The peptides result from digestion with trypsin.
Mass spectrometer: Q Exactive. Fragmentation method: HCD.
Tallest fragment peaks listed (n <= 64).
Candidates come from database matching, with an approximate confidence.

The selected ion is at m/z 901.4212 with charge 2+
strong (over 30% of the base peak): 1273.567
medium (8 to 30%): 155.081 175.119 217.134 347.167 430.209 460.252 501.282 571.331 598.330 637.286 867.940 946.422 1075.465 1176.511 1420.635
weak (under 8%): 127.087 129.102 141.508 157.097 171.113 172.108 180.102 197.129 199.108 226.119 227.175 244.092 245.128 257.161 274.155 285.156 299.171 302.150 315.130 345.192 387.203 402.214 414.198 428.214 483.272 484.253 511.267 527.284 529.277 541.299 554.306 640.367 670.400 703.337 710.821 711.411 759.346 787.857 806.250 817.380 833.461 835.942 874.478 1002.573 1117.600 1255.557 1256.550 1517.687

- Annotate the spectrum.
  - 1273.567: y11+
- 637.286: y11++
- 217.134: internal-PF-CO
- 175.119: y1+
- 501.282: a6+
- 347.167: y3+
- 1176.511: y10+
- 155.081: internal-GP
- 1075.465: y9+
- 946.422: y8+
- 1420.635: y12+
- 460.252: y4+
- 245.128: internal-PF
- 817.380: y7+
- 1517.687: y13+
- 302.150: internal-GPF
- 511.267: b6-H2O+
- 1256.550: y11-NH3+
- 129.102: a2+
- 1255.557: y11-H2O+
- 529.277: b6+
- 226.119: internal-AGP
- 157.097: b2+
- 171.113: internal-IG
- 127.087: internal-GP-CO
- 414.198: internal-NEIG
- 285.156: b4+
- 199.108: internal-PT
- 759.346: y13++
- 710.821: y12++
- 787.857: y14++
- 703.337: y6+
- 244.092: internal-Q(+0.98)N
- 257.161: a4+

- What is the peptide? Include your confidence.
  VGAGPFPTEQ(+0.98)NNEIGDR (very strong)

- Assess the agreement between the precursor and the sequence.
  The calculated m/z comes out at 901.4212, for an error of 0.0 ppm.

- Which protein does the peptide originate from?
  Adenylosuccinate synthetase (purA, A3DK09, Acetivibrio thermocellus), residues 272 to 288.

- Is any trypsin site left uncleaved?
  The peptide contains none.

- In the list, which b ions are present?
  b2, b4 and b6.